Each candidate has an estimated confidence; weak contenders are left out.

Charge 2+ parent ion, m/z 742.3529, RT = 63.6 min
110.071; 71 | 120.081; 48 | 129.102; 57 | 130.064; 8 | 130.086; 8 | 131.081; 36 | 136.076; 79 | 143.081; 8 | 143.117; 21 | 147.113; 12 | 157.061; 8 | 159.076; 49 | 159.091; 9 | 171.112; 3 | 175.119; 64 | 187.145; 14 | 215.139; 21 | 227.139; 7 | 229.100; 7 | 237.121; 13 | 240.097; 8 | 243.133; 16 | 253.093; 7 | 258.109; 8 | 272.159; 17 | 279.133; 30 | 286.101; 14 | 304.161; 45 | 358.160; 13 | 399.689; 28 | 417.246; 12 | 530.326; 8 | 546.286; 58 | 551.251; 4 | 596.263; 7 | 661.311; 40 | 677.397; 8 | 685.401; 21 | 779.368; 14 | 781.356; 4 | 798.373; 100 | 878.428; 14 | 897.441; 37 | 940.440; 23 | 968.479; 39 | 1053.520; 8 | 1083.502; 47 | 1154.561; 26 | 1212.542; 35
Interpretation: SALEDAVHDLEER
Probability correct: 99%
PTMs: none | Intensity explained: 61% | Cleavages seen: 10 of 12 | Neutral mass: 1482.691 Da | Order not fixed by the main ion series: S1-A2, L10-E11
Marked peaks:
  175.12 y1
  304.16 y2
  546.29 y4
  661.31 y5
  798.37 y6
  399.69 y6^2+
  897.44 y7
  968.48 y8
  1083.50 y9
  1212.54 y10
  159.08 b2
  272.16 b3
  131.08 a2
  143.12 internal AV-28
  171.11 internal AV
  215.14 internal LE-28
  243.13 internal LE
  253.09 internal HD
  358.16 internal LED
  110.07 immonium H

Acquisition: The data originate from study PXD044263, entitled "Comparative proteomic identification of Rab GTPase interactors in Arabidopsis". The sample comes from Arabidopsis thaliana. Enzymatic digestion was performed using trypsin. Data acquired on Q Exactive.